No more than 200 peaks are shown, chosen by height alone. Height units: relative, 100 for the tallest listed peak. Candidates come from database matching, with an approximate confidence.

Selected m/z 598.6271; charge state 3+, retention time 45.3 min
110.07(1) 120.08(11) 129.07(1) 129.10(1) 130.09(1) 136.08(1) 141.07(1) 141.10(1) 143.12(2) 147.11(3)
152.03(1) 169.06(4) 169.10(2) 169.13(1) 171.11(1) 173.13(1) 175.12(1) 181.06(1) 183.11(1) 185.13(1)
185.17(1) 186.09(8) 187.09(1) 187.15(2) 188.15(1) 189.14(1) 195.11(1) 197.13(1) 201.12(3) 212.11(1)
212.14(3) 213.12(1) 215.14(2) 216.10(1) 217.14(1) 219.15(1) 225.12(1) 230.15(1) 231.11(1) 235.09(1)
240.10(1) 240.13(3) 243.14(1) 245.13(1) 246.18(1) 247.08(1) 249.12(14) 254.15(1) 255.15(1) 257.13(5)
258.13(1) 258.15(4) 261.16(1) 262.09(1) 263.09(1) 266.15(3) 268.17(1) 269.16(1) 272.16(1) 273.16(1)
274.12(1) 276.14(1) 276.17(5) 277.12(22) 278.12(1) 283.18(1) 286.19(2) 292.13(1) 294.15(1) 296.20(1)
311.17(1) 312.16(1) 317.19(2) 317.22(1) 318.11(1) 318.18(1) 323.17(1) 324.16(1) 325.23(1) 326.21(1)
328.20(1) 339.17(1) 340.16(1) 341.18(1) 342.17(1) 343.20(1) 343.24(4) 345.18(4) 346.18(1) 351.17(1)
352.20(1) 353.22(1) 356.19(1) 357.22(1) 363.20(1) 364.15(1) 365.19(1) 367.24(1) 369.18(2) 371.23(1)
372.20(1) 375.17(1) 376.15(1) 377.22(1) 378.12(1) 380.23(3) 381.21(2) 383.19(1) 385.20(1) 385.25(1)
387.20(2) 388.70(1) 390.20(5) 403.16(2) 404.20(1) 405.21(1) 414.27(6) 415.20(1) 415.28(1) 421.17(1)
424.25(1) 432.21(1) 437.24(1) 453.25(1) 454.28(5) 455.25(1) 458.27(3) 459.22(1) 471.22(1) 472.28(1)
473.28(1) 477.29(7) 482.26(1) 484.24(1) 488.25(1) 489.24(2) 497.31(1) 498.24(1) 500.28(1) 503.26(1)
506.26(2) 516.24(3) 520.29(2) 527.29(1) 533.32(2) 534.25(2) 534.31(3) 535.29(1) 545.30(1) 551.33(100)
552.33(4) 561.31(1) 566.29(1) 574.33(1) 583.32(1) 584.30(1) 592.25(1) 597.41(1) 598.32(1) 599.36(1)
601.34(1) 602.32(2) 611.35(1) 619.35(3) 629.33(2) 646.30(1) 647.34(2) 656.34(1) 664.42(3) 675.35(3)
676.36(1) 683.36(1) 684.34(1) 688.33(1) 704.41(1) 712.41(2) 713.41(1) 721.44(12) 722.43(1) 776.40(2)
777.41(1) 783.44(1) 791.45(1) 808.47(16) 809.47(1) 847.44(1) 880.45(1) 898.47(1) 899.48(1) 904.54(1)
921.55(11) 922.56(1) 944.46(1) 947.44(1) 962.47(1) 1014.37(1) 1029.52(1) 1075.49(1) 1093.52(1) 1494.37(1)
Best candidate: GQAVTLMMDATNM[+15.9949]PAVK
Match confidence: 90%
Mods: oxidation on M13
Calculated mass: 1792.8522 Da
Precursor error: +4.1 ppm
Explained intensity: 12%
Species: Homo sapiens
Neutral mass: 1792.859 Da
Assignments:
mz,ion
186.09,b2
414.27,y4
257.13,b3
169.06,b2-17
675.35,y6
147.11,y1
776.40,y7
129.10,y1-18
246.18,y2
962.47,y9
130.09,y1-17
187.09,b2 isotope
847.44,y8
898.47,y9-64
415.28,y4 isotope
240.10,b3-17
783.44,y8-64
1075.49,y10-18
561.31,y5
944.46,y9-18
683.36,b7-18
777.41,y7 isotope
684.34,b7-17
356.19,b4
328.20,a4
317.22,y3
947.44,b9
1093.52,y10
676.36,y6 isotope
497.31,y5-64
388.70,y7^2
339.17,b4-17
258.13,b3 isotope

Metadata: The biological source of the sample is Homo sapiens. Enzymatic digestion was performed using trypsin. Which fragmentation method? HCD.